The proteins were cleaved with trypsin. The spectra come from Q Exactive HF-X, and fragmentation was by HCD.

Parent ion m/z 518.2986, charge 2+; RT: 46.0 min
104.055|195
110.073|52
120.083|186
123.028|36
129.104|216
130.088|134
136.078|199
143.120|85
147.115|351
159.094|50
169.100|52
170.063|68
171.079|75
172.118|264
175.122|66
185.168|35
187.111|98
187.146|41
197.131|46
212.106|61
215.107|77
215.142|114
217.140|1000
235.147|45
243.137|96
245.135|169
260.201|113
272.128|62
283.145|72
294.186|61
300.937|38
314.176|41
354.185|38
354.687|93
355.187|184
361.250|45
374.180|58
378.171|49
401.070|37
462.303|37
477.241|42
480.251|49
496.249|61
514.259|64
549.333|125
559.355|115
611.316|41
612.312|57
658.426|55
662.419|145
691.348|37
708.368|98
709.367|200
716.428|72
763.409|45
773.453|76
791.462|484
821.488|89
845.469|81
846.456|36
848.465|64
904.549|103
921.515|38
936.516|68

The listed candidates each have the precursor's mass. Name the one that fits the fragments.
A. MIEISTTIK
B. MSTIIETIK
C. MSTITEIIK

A, peptide MIEISTTIK. Tally of matched b and y ions: 9 for A, 4 for B and 3 for C.

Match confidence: 0.99
Fragment assignments: a(2) (217.140), y(7) (791.462), y(1) (147.115), y(1)-18 (129.104), imm M (104.055), b(2) (245.135), y(6) (662.419), y(1)-17 (130.088), y(5) (549.333), internal TI (215.142), y(2) (260.201), y(8) (904.549), internal IE (243.137), y(7)-18 (773.453), b(3) (374.180), internal TI-18 (197.131), y(3) (361.250), internal TI-28 (187.146), y(4) (462.303)